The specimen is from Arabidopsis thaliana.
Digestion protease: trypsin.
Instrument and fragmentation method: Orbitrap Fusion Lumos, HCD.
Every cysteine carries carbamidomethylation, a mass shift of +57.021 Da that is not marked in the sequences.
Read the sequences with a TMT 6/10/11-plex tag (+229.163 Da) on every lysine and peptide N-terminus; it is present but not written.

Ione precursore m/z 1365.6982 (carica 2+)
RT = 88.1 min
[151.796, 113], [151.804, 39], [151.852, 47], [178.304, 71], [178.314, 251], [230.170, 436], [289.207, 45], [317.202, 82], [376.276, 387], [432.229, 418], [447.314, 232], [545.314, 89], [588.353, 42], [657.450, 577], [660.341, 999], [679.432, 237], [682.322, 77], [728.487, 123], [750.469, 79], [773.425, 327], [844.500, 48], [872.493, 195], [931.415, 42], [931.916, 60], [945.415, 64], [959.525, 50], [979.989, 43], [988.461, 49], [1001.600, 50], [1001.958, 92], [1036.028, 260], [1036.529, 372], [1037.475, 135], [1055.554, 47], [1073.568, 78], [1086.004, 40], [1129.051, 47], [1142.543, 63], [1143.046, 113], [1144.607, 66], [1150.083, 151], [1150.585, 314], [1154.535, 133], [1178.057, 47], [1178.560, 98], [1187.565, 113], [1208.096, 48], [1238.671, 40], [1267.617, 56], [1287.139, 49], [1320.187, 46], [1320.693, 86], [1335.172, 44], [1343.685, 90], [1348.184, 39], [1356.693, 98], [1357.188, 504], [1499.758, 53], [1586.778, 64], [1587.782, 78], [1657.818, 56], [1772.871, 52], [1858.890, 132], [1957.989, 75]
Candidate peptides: no peptide assigned